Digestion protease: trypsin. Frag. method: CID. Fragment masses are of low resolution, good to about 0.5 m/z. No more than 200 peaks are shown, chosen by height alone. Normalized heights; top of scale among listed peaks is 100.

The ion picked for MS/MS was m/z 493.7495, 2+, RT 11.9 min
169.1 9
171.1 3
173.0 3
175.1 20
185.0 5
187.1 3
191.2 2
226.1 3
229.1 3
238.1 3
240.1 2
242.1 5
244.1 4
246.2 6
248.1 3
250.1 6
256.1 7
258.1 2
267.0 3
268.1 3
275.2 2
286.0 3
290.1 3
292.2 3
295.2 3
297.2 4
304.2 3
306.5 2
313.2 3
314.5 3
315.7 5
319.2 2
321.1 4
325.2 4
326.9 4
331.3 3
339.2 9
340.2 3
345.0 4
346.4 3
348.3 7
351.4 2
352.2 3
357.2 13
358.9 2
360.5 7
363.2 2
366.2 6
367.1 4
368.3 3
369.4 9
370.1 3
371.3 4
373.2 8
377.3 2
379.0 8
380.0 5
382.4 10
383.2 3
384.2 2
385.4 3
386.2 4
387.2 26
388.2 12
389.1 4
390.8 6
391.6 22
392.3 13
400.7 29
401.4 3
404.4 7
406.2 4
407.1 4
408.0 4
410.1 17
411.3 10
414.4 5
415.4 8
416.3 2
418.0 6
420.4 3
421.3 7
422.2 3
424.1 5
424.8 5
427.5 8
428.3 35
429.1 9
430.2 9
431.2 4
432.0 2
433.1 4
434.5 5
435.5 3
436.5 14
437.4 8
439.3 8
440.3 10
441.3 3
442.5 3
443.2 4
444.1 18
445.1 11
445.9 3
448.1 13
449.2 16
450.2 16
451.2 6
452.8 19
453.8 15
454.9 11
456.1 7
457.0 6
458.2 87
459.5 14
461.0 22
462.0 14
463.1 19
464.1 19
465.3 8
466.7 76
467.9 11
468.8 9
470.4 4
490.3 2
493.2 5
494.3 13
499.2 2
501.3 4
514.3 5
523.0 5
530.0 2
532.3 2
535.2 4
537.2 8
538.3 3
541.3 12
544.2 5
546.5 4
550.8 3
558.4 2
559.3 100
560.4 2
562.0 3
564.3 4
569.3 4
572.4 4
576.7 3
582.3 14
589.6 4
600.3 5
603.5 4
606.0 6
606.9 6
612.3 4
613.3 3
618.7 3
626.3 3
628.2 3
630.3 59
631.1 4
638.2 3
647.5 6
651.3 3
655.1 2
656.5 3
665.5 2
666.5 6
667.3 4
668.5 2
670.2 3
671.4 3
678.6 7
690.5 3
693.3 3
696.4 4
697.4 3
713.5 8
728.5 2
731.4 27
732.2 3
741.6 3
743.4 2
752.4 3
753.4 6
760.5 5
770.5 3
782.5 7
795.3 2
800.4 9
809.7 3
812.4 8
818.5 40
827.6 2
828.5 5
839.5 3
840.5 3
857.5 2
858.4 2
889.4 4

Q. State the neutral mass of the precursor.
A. 985.484 Da, where the mass equals 2 times (m/z − 1.00728).

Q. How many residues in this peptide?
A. Length: 10 residues.

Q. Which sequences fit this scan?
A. APSTAATPDR
Estimated probability: 0.99

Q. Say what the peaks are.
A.
  559.3 y5
  458.2 y9²⁺
  630.3 y6
  818.5 y8
  428.3 b5
  731.4 y7
  387.2 y3
  175.1 y1
  582.3 b7-H2O
  357.2 b4
  541.3 y5-H2O
  339.2 b4-H2O
  800.4 y8-H2O
  429.1 b5 isotope
  169.1 b2
  812.4 b9
  256.1 b3
  600.3 b7
  631.1 y6 isotope
  290.1 y2
  499.2 b6
  560.4 y5 isotope

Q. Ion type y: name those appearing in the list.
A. y1, y2, y3, y5, y6, y7, y8 and y9.

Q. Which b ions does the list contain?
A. b2, b3, b4, b5, b6, b7 and b9.

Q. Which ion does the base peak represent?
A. The signal at m/z 559.3 corresponds to y5, namely the last 5 residues (ATPDR), charge 1+.